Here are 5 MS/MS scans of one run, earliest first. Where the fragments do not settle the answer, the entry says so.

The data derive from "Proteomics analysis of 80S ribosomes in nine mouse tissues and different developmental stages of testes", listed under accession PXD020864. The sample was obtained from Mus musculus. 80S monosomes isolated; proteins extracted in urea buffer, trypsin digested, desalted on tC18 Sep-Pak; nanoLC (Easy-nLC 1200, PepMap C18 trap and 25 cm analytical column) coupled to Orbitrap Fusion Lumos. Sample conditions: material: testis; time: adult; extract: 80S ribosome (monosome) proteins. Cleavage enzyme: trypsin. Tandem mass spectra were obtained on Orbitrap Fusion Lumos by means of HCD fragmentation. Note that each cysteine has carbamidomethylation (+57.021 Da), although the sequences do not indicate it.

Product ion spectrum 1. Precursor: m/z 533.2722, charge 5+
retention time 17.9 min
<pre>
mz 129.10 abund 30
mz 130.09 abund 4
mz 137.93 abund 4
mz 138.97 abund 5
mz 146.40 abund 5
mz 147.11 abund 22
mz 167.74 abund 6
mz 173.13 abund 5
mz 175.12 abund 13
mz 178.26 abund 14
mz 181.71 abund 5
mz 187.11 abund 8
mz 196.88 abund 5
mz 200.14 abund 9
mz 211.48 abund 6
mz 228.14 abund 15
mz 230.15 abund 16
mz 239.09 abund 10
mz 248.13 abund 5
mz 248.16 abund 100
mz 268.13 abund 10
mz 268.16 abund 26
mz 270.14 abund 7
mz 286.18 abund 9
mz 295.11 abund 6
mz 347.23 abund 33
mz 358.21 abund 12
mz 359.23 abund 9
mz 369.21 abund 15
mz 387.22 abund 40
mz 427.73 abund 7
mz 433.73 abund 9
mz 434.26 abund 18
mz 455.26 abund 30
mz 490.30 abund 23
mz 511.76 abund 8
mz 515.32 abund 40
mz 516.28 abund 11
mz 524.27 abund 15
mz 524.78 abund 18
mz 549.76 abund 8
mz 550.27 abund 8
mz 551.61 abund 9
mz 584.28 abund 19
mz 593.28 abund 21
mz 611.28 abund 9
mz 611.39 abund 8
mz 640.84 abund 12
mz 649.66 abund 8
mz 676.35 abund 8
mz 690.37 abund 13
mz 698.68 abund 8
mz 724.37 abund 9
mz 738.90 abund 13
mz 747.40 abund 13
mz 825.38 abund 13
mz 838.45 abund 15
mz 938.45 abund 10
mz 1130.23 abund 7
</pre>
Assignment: RPNKQEESESPVDRPLTENPPNK at M+1
Assignment confidence: 90%
Alternatives: n/a
Peak assignments: 129.10 y1-H2O; 130.09 y1-NH3; 147.11 y1; 228.14 y4^2+; 358.21 y3; 455.26 y4; 549.76 b9^2+; 551.61 b14^3+; 584.28 b10-H2O^2+; 593.28 b10^2+; 640.84 y11^2+; 690.37 y12^2+; 738.90 y13^2+

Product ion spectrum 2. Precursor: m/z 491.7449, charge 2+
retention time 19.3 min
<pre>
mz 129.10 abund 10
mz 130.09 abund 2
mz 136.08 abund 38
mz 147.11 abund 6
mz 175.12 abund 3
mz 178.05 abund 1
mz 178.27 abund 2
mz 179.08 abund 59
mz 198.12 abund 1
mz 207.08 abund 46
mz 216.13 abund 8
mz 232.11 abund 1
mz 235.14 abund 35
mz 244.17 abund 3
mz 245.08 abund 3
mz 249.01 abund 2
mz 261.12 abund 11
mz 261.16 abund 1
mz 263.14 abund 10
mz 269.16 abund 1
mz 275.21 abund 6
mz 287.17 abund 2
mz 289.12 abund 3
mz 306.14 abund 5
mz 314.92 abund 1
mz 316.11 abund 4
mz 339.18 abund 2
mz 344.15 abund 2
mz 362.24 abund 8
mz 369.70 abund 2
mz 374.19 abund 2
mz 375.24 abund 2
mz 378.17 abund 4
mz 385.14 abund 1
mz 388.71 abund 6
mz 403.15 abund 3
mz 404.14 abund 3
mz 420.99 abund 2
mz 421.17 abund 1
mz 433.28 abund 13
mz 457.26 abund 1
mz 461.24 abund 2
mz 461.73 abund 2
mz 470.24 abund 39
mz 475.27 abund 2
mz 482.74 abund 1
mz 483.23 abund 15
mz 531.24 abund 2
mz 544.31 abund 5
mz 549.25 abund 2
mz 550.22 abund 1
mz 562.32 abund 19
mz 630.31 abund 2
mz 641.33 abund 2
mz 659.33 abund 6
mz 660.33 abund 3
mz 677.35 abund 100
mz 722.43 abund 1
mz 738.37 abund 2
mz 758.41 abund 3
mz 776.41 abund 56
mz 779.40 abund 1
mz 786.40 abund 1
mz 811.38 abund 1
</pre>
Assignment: [Carbamyl]-YVDEASKK
Assignment confidence: 80%
Alternatives: none of these, 20%
Peak assignments: 129.10 y1-H2O; 130.09 y1-NH3; 136.08 Imm-Y; 147.11 y1; 179.08 a1; 198.12 int. SK-H2O; 207.08 b1; 216.13 int. SK; 245.08 int. DE; 269.16 int. ASK-H2O; 275.21 y2; 287.17 int. ASK; 306.14 b2; 316.11 int. DEA; 339.18 y6^2+; 344.15 int. VDE; 362.24 y3; 388.71 y7^2+; 403.15 int. DEAS; 421.17 b3; 433.28 y4; 482.74 p-H2O^2+; 483.23 p-NH3^2+; 544.31 y5-H2O; 562.32 y5; 659.33 y6-H2O; 677.35 y6; 758.41 y7-H2O; 776.41 y7

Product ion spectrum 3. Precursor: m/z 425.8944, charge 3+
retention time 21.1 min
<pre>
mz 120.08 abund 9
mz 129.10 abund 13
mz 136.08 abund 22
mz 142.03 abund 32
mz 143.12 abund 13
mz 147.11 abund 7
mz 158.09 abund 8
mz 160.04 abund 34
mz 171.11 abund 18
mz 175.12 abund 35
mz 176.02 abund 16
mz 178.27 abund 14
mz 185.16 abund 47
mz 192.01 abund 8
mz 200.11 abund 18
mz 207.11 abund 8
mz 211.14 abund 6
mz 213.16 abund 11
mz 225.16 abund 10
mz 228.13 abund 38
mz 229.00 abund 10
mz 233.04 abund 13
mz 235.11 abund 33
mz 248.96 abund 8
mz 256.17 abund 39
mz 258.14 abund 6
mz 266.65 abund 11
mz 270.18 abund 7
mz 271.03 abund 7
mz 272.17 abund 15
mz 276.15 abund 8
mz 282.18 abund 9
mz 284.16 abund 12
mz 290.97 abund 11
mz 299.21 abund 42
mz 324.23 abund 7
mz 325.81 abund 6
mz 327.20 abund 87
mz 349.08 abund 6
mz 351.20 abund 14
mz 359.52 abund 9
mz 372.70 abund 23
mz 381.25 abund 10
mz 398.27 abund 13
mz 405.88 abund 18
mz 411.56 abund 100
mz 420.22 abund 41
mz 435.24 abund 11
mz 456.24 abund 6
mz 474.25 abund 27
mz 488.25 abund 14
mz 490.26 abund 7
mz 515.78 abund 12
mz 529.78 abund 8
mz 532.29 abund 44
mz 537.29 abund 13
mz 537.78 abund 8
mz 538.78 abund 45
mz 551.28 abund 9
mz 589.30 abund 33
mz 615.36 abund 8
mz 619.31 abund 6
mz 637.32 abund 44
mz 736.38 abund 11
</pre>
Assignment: [Carbamyl]-RPQYRPPYR
Assignment confidence: 80%
Alternatives: none of these, 20%
Peak assignments: 136.08 Imm-Y; 158.09 y1-NH3; 175.12 y1; 200.11 b1; 266.65 y4^2+; 359.52 y8^3+; 372.70 b5^2+; 420.22 p-NH3^3+; 435.24 y3; 490.26 y7^2+; 532.29 y4; 538.78 y8^2+; 551.28 b8^2+

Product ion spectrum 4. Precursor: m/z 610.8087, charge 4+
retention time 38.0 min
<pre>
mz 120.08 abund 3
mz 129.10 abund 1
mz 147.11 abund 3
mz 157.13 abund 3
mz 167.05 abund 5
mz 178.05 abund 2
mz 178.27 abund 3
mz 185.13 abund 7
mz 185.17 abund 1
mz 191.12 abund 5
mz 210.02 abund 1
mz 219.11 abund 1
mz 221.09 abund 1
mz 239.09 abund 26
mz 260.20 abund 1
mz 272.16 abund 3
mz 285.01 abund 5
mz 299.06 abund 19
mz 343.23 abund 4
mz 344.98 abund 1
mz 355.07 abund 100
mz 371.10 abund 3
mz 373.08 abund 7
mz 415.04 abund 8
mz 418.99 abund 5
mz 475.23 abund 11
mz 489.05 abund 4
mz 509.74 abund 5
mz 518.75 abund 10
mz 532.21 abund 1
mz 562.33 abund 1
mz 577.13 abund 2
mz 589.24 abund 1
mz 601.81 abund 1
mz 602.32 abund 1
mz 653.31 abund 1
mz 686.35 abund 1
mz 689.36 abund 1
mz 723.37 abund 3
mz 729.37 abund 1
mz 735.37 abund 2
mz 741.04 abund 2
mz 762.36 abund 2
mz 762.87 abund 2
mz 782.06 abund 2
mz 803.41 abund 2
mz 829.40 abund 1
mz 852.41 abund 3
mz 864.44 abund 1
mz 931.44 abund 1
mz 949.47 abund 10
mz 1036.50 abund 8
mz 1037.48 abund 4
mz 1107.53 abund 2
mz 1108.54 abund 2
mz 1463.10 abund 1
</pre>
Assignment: AFEGQAHSGKGPAGVELNSMQPVK at M+1
Assignment confidence: 90%
Alternatives: n/a
Peak assignments: 120.08 Imm-F; 129.10 y1-H2O; 147.11 y1; 191.12 a2; 219.11 b2; 343.23 y3; 602.32 y5; 689.36 y6; 741.04 y22^3+; 762.36 b16^2+; 803.41 y7

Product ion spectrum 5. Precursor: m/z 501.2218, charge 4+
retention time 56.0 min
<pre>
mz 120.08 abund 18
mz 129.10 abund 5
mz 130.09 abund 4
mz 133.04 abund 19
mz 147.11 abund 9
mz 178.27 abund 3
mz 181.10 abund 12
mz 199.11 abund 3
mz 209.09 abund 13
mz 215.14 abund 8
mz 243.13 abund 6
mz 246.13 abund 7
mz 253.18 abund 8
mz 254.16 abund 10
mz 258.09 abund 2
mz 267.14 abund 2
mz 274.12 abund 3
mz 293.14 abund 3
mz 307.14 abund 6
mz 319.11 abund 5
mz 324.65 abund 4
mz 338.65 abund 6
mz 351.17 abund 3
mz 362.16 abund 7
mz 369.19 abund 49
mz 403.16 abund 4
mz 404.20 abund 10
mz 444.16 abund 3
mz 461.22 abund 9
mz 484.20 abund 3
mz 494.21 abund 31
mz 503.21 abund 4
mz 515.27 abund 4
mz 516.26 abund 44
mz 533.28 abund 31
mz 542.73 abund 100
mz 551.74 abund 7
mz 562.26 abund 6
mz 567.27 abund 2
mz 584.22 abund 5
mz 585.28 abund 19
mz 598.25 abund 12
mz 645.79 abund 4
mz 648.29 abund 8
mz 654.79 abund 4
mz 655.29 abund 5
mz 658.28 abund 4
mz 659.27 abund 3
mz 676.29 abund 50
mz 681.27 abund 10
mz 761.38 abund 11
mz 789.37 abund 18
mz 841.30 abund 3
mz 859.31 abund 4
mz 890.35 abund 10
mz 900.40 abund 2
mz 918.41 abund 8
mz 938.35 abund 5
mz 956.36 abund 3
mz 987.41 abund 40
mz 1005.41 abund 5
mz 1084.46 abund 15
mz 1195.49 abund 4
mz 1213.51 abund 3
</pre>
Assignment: not identified